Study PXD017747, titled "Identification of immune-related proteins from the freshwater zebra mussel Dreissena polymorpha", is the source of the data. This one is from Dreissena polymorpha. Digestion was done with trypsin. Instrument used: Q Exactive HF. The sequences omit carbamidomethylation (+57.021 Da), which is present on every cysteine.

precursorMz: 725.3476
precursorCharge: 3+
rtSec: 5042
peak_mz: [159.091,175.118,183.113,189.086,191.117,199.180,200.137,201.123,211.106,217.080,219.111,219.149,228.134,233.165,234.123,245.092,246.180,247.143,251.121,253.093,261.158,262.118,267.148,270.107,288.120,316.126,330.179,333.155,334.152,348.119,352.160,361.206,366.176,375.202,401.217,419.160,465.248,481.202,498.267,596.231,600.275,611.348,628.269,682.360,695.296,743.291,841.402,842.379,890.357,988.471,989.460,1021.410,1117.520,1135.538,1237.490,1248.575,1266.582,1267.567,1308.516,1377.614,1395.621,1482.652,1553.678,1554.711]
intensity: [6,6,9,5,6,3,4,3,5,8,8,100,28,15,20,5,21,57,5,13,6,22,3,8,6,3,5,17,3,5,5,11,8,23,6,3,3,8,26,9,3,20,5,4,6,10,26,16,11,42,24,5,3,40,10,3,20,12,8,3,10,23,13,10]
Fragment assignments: y2 +VK at 246.180, y3 +D at 361.206, y4 +H at 498.267, y5 +L at 611.348, y7 +DD at 841.402, y8 +F at 988.471, y9 +F at 1135.538, y10 +M at 1266.582, y11 +E at 1395.621, y12 +S at 1482.652, y13 +A at 1553.678, b2 +VF at 247.143, y9-H2O at 1117.520, y10-H2O at 1248.575, y11-H2O at 1377.614, a2 at 219.149, int. SE-CO at 189.086, int. FA-CO at 191.117, int. LN-CO at 200.137, int. SE at 217.080, int. FA at 219.111, int. LN at 228.134, int. FL-CO at 233.165, int. NF-CO at 234.123, int. HD at 253.093, int. FL at 261.158, int. NF at 262.118, int. ASE-H2O at 270.107, int. ASE at 288.120, int. NFA at 333.155, int. SEM at 348.119, int. HDV at 352.160, int. DLH at 366.176, int. FLN at 375.202, int. ASEM at 419.160, int. DDLH at 481.202
Candidate peptides:
- VFLNFASEMFFDDLHDVK, probability 99%
Modifications: none | Formula: C102H144N22O29S | Monoisotopic mass: 2173.0190 Da | Error: +0.9 ppm | From protein: Coactosin-like protein (DPMN_170267, A0A9D4DYX7) | Organism: Dreissena polymorpha | Measured neutral mass: 2173.021 Da